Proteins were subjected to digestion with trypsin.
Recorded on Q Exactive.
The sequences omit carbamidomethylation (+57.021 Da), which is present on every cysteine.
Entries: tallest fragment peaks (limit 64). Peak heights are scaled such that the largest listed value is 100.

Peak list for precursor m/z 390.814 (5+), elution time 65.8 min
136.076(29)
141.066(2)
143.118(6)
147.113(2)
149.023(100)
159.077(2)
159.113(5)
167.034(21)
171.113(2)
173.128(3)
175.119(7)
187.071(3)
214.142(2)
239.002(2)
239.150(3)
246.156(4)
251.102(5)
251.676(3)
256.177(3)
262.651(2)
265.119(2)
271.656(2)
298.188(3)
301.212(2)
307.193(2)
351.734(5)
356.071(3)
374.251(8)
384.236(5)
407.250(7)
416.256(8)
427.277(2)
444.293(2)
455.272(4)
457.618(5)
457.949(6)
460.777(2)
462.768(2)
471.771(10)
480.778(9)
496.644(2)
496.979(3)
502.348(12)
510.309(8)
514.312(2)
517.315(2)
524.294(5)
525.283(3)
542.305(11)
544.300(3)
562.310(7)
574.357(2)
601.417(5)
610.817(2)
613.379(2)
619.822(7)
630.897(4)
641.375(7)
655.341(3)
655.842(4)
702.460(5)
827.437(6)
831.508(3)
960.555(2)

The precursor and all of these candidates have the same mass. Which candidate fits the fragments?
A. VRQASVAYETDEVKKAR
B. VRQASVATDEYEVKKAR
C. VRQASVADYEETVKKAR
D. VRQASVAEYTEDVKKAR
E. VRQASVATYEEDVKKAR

C
Count the b and y ions that match: 15 for A, 15 for B, 23 for C, 15 for D and 15 for E.

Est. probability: 0.99
Fragment annotation:
- 136.076: Y immonium
- 141.066: int. AS-H2O
- 143.118: int. VA-CO
- 159.077: int. AS
- 171.113: int. VA
- 175.119: y1
- 187.071: int. AD
- 239.150: b2-NH3
- 246.156: y2
- 251.676: y4 2+
- 256.177: b2
- 262.651: b5-H2O 2+
- 271.656: b5 2+
- 301.212: y5 2+
- 351.734: y6 2+
- 374.251: y3
- 384.236: b3
- 407.250: y7-H2O 2+
- 416.256: y7 2+
- 427.277: a4
- 455.272: b4
- 471.771: y8-H2O 2+
- 480.778: y8 2+
- 502.348: y4
- 514.312: a5
- 524.294: b5-H2O
- 525.283: b5-NH3
- 542.305: b5
- 562.310: y9 2+
- 601.417: y5
- 610.817: y10-H2O 2+
- 613.379: a6
- 619.822: y10 2+
- 641.375: b6
- 655.341: y11 2+
- 655.842: y11 2+ M+1
- 702.460: y6
- 827.437: b8
- 831.508: y7
- 960.555: y8